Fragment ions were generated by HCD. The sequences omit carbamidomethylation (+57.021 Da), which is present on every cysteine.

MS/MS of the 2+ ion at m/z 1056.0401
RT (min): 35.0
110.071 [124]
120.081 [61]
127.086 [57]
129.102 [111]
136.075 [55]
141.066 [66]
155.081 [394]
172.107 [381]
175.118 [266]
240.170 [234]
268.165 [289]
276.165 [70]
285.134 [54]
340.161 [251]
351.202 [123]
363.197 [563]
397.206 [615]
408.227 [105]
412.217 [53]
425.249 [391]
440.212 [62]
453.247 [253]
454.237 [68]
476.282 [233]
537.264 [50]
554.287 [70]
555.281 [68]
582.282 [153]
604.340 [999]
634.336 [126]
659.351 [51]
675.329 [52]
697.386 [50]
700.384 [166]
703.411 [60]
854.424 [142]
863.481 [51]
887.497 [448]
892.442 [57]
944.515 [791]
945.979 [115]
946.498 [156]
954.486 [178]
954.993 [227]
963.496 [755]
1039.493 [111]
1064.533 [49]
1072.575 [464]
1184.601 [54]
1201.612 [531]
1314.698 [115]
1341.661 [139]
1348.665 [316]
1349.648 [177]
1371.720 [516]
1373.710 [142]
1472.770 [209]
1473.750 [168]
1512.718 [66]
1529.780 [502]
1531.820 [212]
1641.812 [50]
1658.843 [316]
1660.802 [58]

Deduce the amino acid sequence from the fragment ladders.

The neutral mass is 2110.066 Da for the 2+ precursor at m/z 1056.0401.

Reading from the C-terminal end, the y series starts at water plus a proton (19.018):
y1 175.118: +156.100 = R
y2 276.165: +101.047 = T
y3 363.197: +87.032 = S
y4 476.282: +113.085 = L/I
y 604.340: +128.058 = tentatively Q, or A + G, order unknown
y 703.411: +99.071 = V
y 887.497: +184.086 = tentatively P + S, order unknown
y 944.515: +57.018 = G
y 1072.575: +128.060 = Q
y 1201.612: +129.037 = E
y 1314.698: +113.086 = L/I
y 1371.720: +57.022 = G
y 1472.770: +101.050 = T
y 1529.780: +57.010 = G
Remainder from the last y ion to MH+: 581.29 = an unassigned stretch

Start at 1.007 (a proton) and follow the b series from the N-terminus:
b 340.161: +339.154 = an unassigned stretch
b 453.247: +113.086 = L/I
b 582.282: +129.035 = E
b 1039.493: +457.211 = an unassigned stretch

What the steps support is [gap 339.154]LEGTGLEQG[gap 184.086]V[gap 128.058]LSTR; they leave the rest open. L is written for L/I.

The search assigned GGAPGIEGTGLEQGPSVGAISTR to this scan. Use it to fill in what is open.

The gap of 339.154 is GGAPG, calculated 339.154.
The gap of 184.086 is PS, calculated 184.085.
The gap of 128.058 is GA, calculated 128.059.
Peptide mass: 2110.065 Da (calculated).

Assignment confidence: 99%
Annotation: int PG-CO 127.086, int PG 155.081, y1 175.118, int PGI 268.165, y2 276.165, b5 340.161, y3 363.197, int PGIE 397.206, int PSVGA 412.217, a6 425.249, b6 453.247, y4 476.282, b7 582.282, y6 604.340, y7 703.411, y9 887.497, b11-H2O 892.442, y10 944.515, y20-H2O^2 954.486, y20-NH3^2 954.993, y20^2 963.496, b12 1039.493, y11 1072.575, y12-NH3 1184.601, y12 1201.612, y13 1314.698, y14 1371.720, y15 1472.770, y16 1529.780, y17-NH3 1641.812, y17 1658.843